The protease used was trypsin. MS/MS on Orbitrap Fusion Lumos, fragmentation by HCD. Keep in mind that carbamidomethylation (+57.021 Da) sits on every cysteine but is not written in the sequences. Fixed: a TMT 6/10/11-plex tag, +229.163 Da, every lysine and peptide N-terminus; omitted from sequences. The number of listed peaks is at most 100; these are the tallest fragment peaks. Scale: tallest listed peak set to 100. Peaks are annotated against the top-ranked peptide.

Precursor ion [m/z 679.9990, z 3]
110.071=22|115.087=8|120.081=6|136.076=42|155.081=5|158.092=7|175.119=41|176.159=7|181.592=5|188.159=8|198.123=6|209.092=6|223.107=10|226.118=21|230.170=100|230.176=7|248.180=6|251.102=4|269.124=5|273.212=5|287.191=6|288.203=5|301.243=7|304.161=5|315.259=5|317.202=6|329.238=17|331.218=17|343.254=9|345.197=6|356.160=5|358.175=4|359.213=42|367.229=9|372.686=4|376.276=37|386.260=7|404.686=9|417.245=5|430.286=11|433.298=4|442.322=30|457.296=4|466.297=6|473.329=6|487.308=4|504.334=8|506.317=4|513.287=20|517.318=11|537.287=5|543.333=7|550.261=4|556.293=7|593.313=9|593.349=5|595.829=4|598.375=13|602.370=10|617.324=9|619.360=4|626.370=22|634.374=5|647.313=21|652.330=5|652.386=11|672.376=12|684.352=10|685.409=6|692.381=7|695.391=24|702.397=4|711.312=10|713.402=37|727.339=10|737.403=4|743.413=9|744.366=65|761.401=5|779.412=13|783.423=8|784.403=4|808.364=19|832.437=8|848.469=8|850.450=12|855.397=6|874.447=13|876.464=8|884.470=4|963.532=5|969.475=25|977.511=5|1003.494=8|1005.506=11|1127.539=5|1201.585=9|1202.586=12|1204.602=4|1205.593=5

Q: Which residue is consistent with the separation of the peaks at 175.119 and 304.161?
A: Observed difference: 129.042. Matching residue: glutamate (E). Residue mass: 129.043.

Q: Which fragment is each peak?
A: [(136.08, "immonium Y"), (158.09, "y1-NH3"), (175.12, "y1"), (230.17, "tag ion"), (304.16, "y2"), (331.22, "a1"), (356.16, "y5²⁺"), (358.18, "internal PPY"), (359.21, "b1"), (372.69, "y6-CH4SO²⁺"), (404.69, "y6²⁺"), (513.29, "b3"), (550.26, "y4-CH4SO"), (598.38, "a4"), (626.37, "b4"), (647.31, "y5-CH4SO"), (685.41, "a5"), (695.39, "b5-H2O"), (711.31, "y5"), (713.40, "b5"), (744.37, "y6-CH4SO"), (808.36, "y6"), (848.47, "a6"), (876.46, "b6"), (969.48, "y8-CH4SO"), (977.51, "a7"), (1005.51, "b7")]

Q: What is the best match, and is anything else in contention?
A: EPGLSYEPQPPYM(ox)ER
Conf.: high
Another precursor seems to contribute: DFTVSALHGDM(ox)DQK, 3+, precursor 680.02. Ions: y1 376.28, y2 504.33, b3 593.31, y3 619.36, b4 692.38, b5 779.41, b6 850.45, b7 963.53